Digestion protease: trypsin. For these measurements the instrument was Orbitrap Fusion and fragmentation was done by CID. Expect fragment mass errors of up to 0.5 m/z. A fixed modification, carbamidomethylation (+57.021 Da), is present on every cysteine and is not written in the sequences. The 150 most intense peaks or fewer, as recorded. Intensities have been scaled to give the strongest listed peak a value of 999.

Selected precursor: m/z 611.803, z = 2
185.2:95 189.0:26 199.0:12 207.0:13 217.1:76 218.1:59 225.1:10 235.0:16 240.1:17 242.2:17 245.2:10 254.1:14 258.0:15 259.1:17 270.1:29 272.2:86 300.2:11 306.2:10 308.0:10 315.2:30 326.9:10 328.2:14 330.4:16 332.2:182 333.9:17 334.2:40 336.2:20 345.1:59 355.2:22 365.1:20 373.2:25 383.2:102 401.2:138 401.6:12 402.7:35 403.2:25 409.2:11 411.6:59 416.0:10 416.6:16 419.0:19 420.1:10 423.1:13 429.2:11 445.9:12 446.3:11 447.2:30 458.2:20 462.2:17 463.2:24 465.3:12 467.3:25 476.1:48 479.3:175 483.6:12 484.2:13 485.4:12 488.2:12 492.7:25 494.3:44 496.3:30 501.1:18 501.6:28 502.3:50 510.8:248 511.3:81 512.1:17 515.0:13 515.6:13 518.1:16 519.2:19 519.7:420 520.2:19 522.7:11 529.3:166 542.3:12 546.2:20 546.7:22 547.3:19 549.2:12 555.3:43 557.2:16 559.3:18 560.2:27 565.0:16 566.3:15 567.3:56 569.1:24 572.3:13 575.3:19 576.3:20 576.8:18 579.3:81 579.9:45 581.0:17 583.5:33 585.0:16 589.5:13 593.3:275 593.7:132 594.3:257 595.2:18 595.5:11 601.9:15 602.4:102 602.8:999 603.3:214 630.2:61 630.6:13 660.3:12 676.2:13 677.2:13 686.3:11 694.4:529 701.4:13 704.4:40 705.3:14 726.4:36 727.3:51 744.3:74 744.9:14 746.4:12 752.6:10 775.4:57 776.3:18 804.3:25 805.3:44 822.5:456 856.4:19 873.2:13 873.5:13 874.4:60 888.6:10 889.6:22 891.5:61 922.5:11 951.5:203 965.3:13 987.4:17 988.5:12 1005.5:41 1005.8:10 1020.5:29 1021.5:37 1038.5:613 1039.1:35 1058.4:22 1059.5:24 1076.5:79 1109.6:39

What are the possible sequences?
* LASEQTNFNAK	99%

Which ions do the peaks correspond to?
602.8 → precursor-H2O 2+
1038.5 → y9
694.4 → y6
822.5 → y7
519.7 → y9 2+
593.3 → y5
510.8 → y9-H2O 2+
951.5 → y8
332.2 → y3
479.3 → y4
529.3 → b5
401.2 → b4
383.2 → b4-H2O
185.2 → b2
272.2 → b3
511.3 → b5-H2O
1076.5 → b10
744.3 → b7
891.5 → b8
874.4 → b8-NH3
218.1 → y2
727.3 → b7-NH3
555.3 → y10 2+
1005.5 → b9
1109.6 → y10
1021.5 → y9-NH3
726.4 → b7-H2O
315.2 → y3-NH3
1020.5 → y9-H2O
373.2 → a4
804.3 → y7-H2O
1059.5 → b10-NH3
1058.4 → b10-H2O

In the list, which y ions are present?
y2, y3, y4, y5, y6, y7, y8, y9 and y10.